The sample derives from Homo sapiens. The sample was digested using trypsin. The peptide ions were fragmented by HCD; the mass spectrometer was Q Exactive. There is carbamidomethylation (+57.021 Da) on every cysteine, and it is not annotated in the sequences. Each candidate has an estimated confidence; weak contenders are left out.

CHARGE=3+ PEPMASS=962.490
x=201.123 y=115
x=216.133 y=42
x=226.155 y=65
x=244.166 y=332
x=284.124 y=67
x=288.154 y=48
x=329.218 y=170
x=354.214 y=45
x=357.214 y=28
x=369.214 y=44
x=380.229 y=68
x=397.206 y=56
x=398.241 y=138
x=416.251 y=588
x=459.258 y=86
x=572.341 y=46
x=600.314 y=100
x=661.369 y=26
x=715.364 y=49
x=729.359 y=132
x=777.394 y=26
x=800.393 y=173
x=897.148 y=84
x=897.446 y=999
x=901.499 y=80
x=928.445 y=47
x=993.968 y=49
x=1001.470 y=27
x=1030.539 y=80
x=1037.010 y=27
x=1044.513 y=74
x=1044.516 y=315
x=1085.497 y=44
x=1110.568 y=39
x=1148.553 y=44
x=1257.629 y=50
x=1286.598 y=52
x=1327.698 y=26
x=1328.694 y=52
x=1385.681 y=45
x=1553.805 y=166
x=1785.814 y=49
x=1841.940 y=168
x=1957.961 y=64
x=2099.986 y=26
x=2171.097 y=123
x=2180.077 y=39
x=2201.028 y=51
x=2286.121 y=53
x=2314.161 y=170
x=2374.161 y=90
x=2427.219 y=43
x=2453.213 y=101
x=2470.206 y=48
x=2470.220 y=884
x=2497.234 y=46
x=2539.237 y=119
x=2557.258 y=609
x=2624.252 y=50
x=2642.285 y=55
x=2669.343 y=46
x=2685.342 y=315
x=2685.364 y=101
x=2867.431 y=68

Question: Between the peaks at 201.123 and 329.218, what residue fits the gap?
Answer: The match is lysine (K): gap 128.095, residue mass 128.095.

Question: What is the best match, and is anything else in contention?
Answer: SLKSPSDTLDGRNENLQESEILSQPK (0.99)

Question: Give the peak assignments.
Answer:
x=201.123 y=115 [b2]
x=216.133 y=42 [internal KS]
x=226.155 y=65 [y2-H2O]
x=244.166 y=332 [y2]
x=284.124 y=67 [unknown]
x=288.154 y=48 [unknown]
x=329.218 y=170 [b3]
x=354.214 y=45 [y3-H2O]
x=357.214 y=28 [unknown]
x=369.214 y=44 [unknown]
x=380.229 y=68 [unknown]
x=397.206 y=56 [unknown]
x=398.241 y=138 [b4-H2O]
x=416.251 y=588 [b4]
x=459.258 y=86 [y4]
x=572.341 y=46 [y5]
x=600.314 y=100 [unknown]
x=661.369 y=26 [unknown]
x=715.364 y=49 [b7]
x=729.359 y=132 [unknown]
x=777.394 y=26 [unknown]
x=800.393 y=173 [unknown]
x=897.148 y=84 [unknown]
x=897.446 y=999 [unknown]
x=901.499 y=80 [y8]
x=928.445 y=47 [unknown]
x=993.968 y=49 [unknown]
x=1001.470 y=27 [unknown]
x=1030.539 y=80 [y9]
x=1037.010 y=27 [unknown]
x=1044.513 y=74 [unknown]
x=1044.516 y=315 [b10]
x=1085.497 y=44 [unknown]
x=1110.568 y=39 [unknown]
x=1148.553 y=44 [b21-H2O++]
x=1257.629 y=50 [b12]
x=1286.598 y=52 [unknown]
x=1327.698 y=26 [unknown]
x=1328.694 y=52 [unknown]
x=1385.681 y=45 [unknown]
x=1553.805 y=166 [unknown]
x=1785.814 y=49 [unknown]
x=1841.940 y=168 [y16]
x=1957.961 y=64 [unknown]
x=2099.986 y=26 [unknown]
x=2171.097 y=123 [y19]
x=2180.077 y=39 [unknown]
x=2201.028 y=51 [b20]
x=2286.121 y=53 [y20]
x=2314.161 y=170 [unknown]
x=2374.161 y=90 [unknown]
x=2427.219 y=43 [b22]
x=2453.213 y=101 [y22-NH3]
x=2470.206 y=48 [y22]
x=2470.220 y=884 [unknown]
x=2497.234 y=46 [b23-NH3]
x=2539.237 y=119 [y23-H2O]
x=2557.258 y=609 [y23]
x=2624.252 y=50 [b24-H2O]
x=2642.285 y=55 [b24]
x=2669.343 y=46 [unknown]
x=2685.342 y=315 [y24]
x=2685.364 y=101 [unknown]
x=2867.431 y=68 [unknown]

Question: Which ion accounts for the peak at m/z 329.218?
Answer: The peak at m/z 329.218 is b3: the first 3 residues (SLK), charge 1+.